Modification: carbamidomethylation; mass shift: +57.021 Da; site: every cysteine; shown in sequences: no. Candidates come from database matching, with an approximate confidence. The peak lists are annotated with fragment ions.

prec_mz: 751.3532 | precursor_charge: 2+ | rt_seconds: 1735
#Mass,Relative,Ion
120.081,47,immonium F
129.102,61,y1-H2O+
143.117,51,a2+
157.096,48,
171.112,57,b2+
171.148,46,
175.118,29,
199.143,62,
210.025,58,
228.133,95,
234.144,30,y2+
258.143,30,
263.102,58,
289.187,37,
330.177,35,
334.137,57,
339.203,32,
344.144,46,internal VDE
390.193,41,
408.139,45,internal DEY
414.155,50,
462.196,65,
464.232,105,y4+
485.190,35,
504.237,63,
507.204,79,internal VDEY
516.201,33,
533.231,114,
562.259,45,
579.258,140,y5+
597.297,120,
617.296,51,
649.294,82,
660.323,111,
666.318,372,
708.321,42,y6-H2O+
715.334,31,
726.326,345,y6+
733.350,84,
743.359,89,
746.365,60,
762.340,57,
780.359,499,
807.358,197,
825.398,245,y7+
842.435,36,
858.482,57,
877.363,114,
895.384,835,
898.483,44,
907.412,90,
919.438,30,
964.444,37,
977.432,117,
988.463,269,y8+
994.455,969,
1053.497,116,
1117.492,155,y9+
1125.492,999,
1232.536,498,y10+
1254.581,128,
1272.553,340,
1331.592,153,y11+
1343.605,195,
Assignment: AVVDEYVFDTESK (prob. 0.99)
Modified residues: none | Calculated monoisotopic mass: 1500.6984 Da | Precursor mass error: -4.4 ppm | Bond coverage: 9 of 12 | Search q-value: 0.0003 | From protein: Amidinotransferase (PPAR00522_LOCUS52, A0A7S0UIB9) | Position in protein: 123-135 | Observed mass: 1500.692 Da
Another precursor seems to contribute: VVISAPSNDAPM(ox)FVM(ox)GVNNEK/3 at m/z 751.03, with b2+ (199.14), y3+ (390.19), y4+ (504.24), y6+ (660.32), y7+ (807.36), y9+ (1053.50)

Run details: The sample is from Polytomella sp. SAG 198.80. The sample: strain: SAG 198.80; material: cells; medium: HBP medium with butyrate (1 gC/L); time: exponential growth phase. Digest: trypsin. Spectra from Q Exactive HF.